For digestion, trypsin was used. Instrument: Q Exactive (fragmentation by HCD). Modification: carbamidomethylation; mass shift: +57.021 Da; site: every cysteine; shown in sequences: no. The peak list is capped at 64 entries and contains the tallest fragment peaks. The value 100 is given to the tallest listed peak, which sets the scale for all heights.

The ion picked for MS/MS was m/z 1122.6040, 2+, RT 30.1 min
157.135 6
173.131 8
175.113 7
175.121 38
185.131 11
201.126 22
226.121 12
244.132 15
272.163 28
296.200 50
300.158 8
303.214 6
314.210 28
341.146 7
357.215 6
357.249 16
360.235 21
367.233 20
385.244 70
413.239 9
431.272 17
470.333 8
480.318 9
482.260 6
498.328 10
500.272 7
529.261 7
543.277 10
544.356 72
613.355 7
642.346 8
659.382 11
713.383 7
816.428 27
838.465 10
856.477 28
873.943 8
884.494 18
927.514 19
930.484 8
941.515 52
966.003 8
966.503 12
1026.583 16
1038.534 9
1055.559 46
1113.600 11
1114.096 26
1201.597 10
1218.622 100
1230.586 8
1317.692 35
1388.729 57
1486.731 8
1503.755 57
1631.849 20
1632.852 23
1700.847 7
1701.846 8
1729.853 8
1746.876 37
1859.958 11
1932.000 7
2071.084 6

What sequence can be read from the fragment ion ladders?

Since the precursor at m/z 1122.6040 has charge 2+, its neutral mass is 2243.193 Da.

The y series goes from the C-terminus, and its starting value is water plus a proton (19.018):
y1 175.121: +156.103 = R
y2 303.214: +128.093 = K
y3 360.235: +57.021 = G
y4 431.272: +71.037 = A
y5 544.356: +113.084 = L/I
y6 659.382: +115.026 = D
y8 884.494: +225.112 = a mass that would fit P + Q
y9 941.515: +57.021 = G
y10 1055.559: +114.044 = N
y11 1218.622: +163.063 = Y
y12 1317.692: +99.070 = V
y13 1388.729: +71.037 = A
y14 1503.755: +115.026 = D
y15 1631.849: +128.094 = K
y16 1746.876: +115.027 = D
y17 1859.958: +113.082 = L/I
Step from the final y ion to the whole peptide (MH+): 384.24 = a gap, left open

b series read N-terminus first; origin at a proton (1.007):
b2 201.126: +200.119 = a mass that would fit L/I + S, or T + V
b3 314.210: +113.084 = L/I
b4 385.244: +71.034 = A
b5 498.328: +113.084 = L/I
b6 613.355: +115.027 = D
b8 856.477: +243.122 = a mass that would fit D + K, or R + S
b9 927.514: +71.037 = A
b10 1026.583: +99.069 = V
b(n) 1700.847: +674.264 = a gap, left open

So far the sequence reads {200.119}LALDKDAVYNG{225.112}DLAGKR, with masses in place of the unread parts. L is written for L/I.

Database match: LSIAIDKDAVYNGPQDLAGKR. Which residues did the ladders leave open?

LS weighs 200.116, for the gap of 200.119.
PQ weighs 225.111, for the gap of 225.112.
The peptide's calculated mass is 2243.191 Da.

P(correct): 99%
Peak assignments:
173.131 → a2
175.121 → y1
201.126 → b2
296.200 → b3-H2O
303.214 → y2
314.210 → b3
341.146 → PQD internal
357.215 → IDK internal
357.249 → a4
360.235 → y3
367.233 → b4-H2O
385.244 → b4
413.239 → IAID internal
431.272 → y4
470.333 → a5
480.318 → b5-H2O
498.328 → b5
544.356 → y5
613.355 → b6
659.382 → y6
816.428 → y15 2+
838.465 → b8-H2O
856.477 → b8
873.943 → y16 2+
884.494 → y8
927.514 → b9
930.484 → y17 2+
941.515 → y9
966.003 → y18 2+
966.503 → y18 2+ isotope
1026.583 → b10
1038.534 → y10-NH3
1055.559 → y10
1113.600 → prec-H2O 2+
1114.096 → prec-NH3 2+
1201.597 → y11-NH3
1218.622 → y11
1317.692 → y12
1388.729 → y13
1486.731 → y14-NH3
1503.755 → y14
1631.849 → y15
1632.852 → y15 isotope
1700.847 → b16
1701.846 → b16 isotope
1729.853 → y16-NH3
1746.876 → y16
1859.958 → y17